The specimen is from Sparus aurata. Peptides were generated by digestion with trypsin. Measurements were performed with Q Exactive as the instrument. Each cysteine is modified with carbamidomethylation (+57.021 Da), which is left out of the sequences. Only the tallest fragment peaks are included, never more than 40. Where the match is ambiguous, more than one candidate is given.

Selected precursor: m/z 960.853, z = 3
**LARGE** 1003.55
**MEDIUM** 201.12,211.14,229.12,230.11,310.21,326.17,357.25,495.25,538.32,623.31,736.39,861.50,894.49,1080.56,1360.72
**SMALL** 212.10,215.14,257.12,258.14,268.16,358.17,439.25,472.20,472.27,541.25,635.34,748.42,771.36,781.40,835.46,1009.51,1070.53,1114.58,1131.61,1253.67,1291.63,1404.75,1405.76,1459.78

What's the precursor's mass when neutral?
Multiplying (m/z − 1.00728) by 3 gives a neutral mass of 2879.537 Da.

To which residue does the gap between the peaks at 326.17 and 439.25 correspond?
The difference is 113.08, which corresponds to leucine or isoleucine (L/I), residue mass 113.08.

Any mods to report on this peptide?
Negative.

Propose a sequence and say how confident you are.
1) DIPIVIDADGLWLVTQQPAVIQGYQK, near certain, 99%

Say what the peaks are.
{"1003.55": "y9", "211.14": "internal IP", "201.12": "a2", "736.39": "y6", "310.21": "internal PIV", "538.32": "b5", "326.17": "b3", "1360.72": "y12", "495.25": "y4", "623.31": "y5", "229.12": "b2", "230.11": "internal TQ", "1114.58": "y10-NH3", "1131.61": "y10", "268.16": "internal PAV", "748.42": "b7-H2O", "439.25": "b4", "1459.78": "y13", "835.46": "y7", "212.10": "internal TQ-H2O", "358.17": "internal TQQ", "257.12": "internal QQ", "1009.51": "b10", "258.14": "y2-NH3"}

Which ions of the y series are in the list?
y4, y5, y6, y7, y9, y10, y12 and y13.

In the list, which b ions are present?
b2, b3, b4, b5 and b10.

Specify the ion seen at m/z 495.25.
m/z 495.25 represents y4, namely the last 4 residues (GYQK), charge 1+.

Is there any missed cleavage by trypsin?
Missed sites: 0.